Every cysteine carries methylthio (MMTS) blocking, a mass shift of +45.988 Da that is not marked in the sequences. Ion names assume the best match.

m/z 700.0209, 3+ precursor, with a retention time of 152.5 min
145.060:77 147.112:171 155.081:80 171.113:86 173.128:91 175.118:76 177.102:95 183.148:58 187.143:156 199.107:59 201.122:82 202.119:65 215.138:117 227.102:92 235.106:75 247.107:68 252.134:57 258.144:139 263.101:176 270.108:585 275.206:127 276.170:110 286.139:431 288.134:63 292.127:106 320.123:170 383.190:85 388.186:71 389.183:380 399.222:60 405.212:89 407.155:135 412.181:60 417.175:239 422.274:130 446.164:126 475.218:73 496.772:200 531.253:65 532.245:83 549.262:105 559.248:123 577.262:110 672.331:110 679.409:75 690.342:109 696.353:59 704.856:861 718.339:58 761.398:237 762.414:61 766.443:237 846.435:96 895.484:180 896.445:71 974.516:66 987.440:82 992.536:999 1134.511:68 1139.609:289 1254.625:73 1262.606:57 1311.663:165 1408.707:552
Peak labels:
  992.536 y9
  704.856 y13^2+
  270.108 internal-PGD
  1408.707 y13
  286.139 internal-DGL
  1139.609 y10
  417.175 internal-PGDF
  761.398 y14^2+
  766.443 y7
  496.772 y9^2+
  895.484 y8
  263.101 internal-FD
  147.112 y1
  320.123 internal-GFD
  1311.663 y12
  258.144 internal-GSI
  407.155 b4
  422.274 y3
  275.206 y2
  446.164 b5-18
  559.248 b6-18
  577.262 b6
  276.170 internal-FK
  672.331 b7-18
  690.342 b7
  292.127 b3
  549.262 a6
  227.102 internal-PE
  173.128 internal-SI-28
  405.212 internal-GSIF
  171.113 internal-GL
  383.190 internal-LPGD
  201.122 internal-SI
  155.081 internal-PG
  145.060 b2
  235.106 internal-FD-28
  679.409 y6
  1254.625 y11
  399.222 internal-DGLL
  199.107 internal-PE-28
Peptide call: SGFDGLLPGDFPESGSIFKK
Estimated probability: 99%
Competing matches: none close
Modifications: none; Backbone bonds with an ion: 15 of 19

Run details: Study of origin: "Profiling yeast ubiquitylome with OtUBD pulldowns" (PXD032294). The sample material stems from Saccharomyces cerevisiae. Sample details: material: whole cell lysate, affinity pulldown eluate; medium: YPD; time: mid-exponential phase. The enzyme used for digestion was trypsin. The data come from Q Exactive.